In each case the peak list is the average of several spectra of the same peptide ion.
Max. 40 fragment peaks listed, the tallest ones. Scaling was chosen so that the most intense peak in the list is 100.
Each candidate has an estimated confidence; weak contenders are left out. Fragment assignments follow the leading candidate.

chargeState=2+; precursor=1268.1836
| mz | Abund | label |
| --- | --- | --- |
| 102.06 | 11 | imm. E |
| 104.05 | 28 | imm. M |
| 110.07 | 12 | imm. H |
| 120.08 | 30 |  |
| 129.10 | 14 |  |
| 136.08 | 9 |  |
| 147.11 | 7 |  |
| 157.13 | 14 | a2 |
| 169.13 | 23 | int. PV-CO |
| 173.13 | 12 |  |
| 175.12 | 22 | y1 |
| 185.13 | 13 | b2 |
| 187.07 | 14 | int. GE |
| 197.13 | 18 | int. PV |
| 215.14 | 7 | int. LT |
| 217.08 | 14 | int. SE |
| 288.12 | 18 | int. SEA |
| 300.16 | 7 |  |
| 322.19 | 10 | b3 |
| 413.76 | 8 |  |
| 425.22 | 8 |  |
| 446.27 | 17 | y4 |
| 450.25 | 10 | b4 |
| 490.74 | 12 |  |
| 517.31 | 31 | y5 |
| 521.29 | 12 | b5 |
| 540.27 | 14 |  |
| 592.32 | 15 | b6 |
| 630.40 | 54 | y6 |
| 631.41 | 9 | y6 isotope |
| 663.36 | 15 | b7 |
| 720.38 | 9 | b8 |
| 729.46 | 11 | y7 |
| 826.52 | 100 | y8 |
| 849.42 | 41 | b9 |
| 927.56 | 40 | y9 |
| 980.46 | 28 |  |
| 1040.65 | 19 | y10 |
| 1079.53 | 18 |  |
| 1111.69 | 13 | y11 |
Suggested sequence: ALHQAAAGEM[Oxidation]VLSEALTPVLAASLR - very strong, 99%
PTMs: oxidation on M10; Elemental formula: C110H187N31O35S; Explained intensity: 78%; Bonds covered: 17 of 24; Residues the ladder does not order: A1-L2, M10-E14, A22-L24

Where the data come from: Source organism: Escherichia coli. Precursors were fragmented using HCD.